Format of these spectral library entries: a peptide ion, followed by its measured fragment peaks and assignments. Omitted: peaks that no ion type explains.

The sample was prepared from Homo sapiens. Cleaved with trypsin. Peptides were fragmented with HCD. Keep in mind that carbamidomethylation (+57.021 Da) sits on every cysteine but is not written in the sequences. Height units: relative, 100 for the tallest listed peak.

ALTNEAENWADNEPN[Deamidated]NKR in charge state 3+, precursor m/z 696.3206
```text
mz:157.133 ab:56.9 <a2>
mz:159.092 ab:19.8 <imm W>
mz:175.119 ab:17.6 <y1>
mz:185.128 ab:36.1 <b2>
mz:216.098 ab:18.0 <int(TN)>
mz:226.082 ab:4.6 <int(NE-H2O)>
mz:244.093 ab:16.1 <int(NE)>
mz:286.176 ab:4.4 <b3>
mz:303.214 ab:3.5 <y2>
mz:315.129 ab:8.7 <int(NEA)>
mz:315.172 ab:5.6 <y5(2+)>
mz:345.139 ab:15.2 <int(TNE)>
mz:417.255 ab:53.5 <y3>
mz:494.229 ab:3.7 <y8(2+)>
mz:529.747 ab:9.9 <y9(2+)>
mz:532.282 ab:14.9 <y4>
mz:629.336 ab:100.0 <y5>
mz:679.809 ab:14.6 <y11(2+)>
mz:744.330 ab:22.1 <y12(2+)>
mz:758.373 ab:19.9 <y6>
mz:779.845 ab:26.0 <y13(2+)>
mz:780.346 ab:27.3 <y13(2+) M+1>
mz:825.380 ab:3.6 <b8-H2O>
mz:835.361 ab:5.1 <y14-H2O(2+)>
mz:844.369 ab:15.0 <y14(2+)>
mz:872.419 ab:24.5 <y7>
mz:892.879 ab:10.0 <y15-NH3(2+)>
mz:901.387 ab:17.8 <y15(2+)>
mz:942.905 ab:4.6 <y16-H2O(2+)>
mz:943.403 ab:10.5 <y16-NH3(2+)>
mz:951.916 ab:35.7 <y16(2+)>
mz:970.423 ab:4.8 <y8-NH3>
mz:987.459 ab:21.1 <y8>
mz:1058.483 ab:28.0 <y9>
mz:1244.567 ab:12.8 <y10>
mz:1358.612 ab:9.9 <y11>
```
Confidence: 90%
Also possible: ALTNEAENWADNEPNN[Deamidated]KR - 5%

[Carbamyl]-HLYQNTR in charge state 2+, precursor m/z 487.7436
```text
mz:74.061 ab:8.4 <imm T>
mz:84.045 ab:10.7 <imm Q-NH3>
mz:86.097 ab:21.5 <imm L/I>
mz:101.071 ab:4.0 <imm Q>
mz:110.071 ab:100.0 <imm H>
mz:112.087 ab:3.6 <imm R-NH3>
mz:136.075 ab:4.1 <imm Y>
mz:153.077 ab:45.2 <a1>
mz:158.092 ab:3.0 <y1-NH3>
mz:175.119 ab:18.5 <y1>
mz:181.072 ab:53.4 <b1>
mz:266.161 ab:2.6 <a2>
mz:276.167 ab:5.9 <y2>
mz:294.155 ab:17.4 <b2>
mz:390.209 ab:15.5 <y3>
mz:479.230 ab:32.6 <precursor-NH3(2+)>
mz:500.255 ab:4.9 <y4-H2O>
mz:501.241 ab:7.7 <y4-NH3>
mz:518.268 ab:38.3 <y4>
mz:664.304 ab:2.5 <y5-NH3>
mz:681.331 ab:61.3 <y5>
mz:794.415 ab:29.8 <y6>
```
Confidence: 99%

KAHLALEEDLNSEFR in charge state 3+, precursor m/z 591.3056
```text
mz:175.119 ab:17.8 <y1>
mz:185.128 ab:5.3 <int(LA)>
mz:202.083 ab:3.3 <int(NS)>
mz:228.135 ab:3.3 <int(LN)>
mz:243.133 ab:3.3 <int(LE)>
mz:251.150 ab:11.0 <int(HL)>
mz:261.162 ab:3.9 <b5(2+)>
mz:317.705 ab:9.3 <b6(2+)>
mz:322.187 ab:51.8 <y2>
mz:337.197 ab:9.6 <b3>
mz:382.225 ab:4.0 <b7(2+)>
mz:393.224 ab:3.9 <int(AHLA)>
mz:446.748 ab:9.0 <b8(2+)>
mz:450.285 ab:17.9 <b4>
mz:451.227 ab:11.9 <y3>
mz:495.256 ab:9.0 <b9-H2O(2+)>
mz:504.259 ab:35.4 <b9(2+)>
mz:521.318 ab:20.1 <b5>
mz:538.262 ab:55.4 <y4>
mz:606.404 ab:3.2 <a6>
mz:634.402 ab:24.9 <b6>
mz:635.279 ab:22.1 <y5-NH3>
mz:652.304 ab:100.0 <y5>
mz:748.359 ab:3.9 <y6-NH3>
mz:763.456 ab:16.3 <b7>
mz:765.389 ab:29.2 <y6>
mz:863.383 ab:3.9 <y7-NH3>
mz:880.414 ab:26.8 <y7>
mz:892.481 ab:5.0 <b8>
mz:989.501 ab:4.9 <b9-H2O>
mz:1007.509 ab:41.8 <b9>
mz:1009.466 ab:13.8 <y8>
mz:1120.596 ab:3.4 <b10>
mz:1138.502 ab:4.0 <y9>
```
Confidence: 99%